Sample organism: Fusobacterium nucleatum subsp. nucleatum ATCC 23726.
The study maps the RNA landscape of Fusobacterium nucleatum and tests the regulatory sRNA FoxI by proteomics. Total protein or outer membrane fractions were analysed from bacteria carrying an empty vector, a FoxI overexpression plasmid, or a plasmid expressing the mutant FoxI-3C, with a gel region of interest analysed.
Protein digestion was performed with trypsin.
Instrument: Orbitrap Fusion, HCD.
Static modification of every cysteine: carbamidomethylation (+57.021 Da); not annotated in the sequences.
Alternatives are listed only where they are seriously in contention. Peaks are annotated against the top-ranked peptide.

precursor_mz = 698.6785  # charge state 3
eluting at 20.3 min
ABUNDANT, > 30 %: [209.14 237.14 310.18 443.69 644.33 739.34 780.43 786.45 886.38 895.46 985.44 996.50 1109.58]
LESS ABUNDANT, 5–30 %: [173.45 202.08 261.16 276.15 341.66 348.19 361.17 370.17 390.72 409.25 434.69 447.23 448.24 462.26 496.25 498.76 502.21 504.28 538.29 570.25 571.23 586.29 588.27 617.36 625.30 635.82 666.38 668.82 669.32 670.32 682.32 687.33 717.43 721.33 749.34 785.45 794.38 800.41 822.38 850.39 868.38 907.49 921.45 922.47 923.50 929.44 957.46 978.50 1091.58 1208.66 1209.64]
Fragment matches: 310.18 (y2) | 409.25 (y3) | 538.29 (y4) | 666.38 (y5) | 780.43 (y6) | 390.72 (y6^2) | 895.46 (y7) | 448.24 (y7^2) | 996.50 (y8) | 498.76 (y8^2) | 1109.58 (y9) | 1208.66 (y10) | 586.29 (y16^3) | 929.44 (y17^2) | 237.14 (b2) | 496.25 (b5) | 625.30 (b6) | 682.32 (b7) | 341.66 (b7^2) | 739.34 (b8) | 370.17 (b8^2) | 886.38 (b9) | 443.69 (b9^2) | 985.44 (b10) | 978.50 (y8-H2O) | 1091.58 (y9-H2O) | 721.33 (b8-H2O) | 361.17 (b8-H2O^2) | 822.38 (b9-CH4SO) | 434.69 (b9-H2O^2) | 921.45 (b10-CH4SO) | 209.14 (a2)
Top candidate: HVTTGEGGM[Oxidation]VLTN[Deamidated]NKEVYK
Probability correct: 98%
Modifications: oxidation on M9 and deamidation on N13
Molecular formula: C89H144N24O32S
Bonds covered: 15 of 18
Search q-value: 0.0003
Protein: UDP-4-keto-6-deoxy-N-acetylglucosamine 4-aminotransferase (pseC, D5RFF7)
Protein positions: 185-203
Species: Fusobacterium nucleatum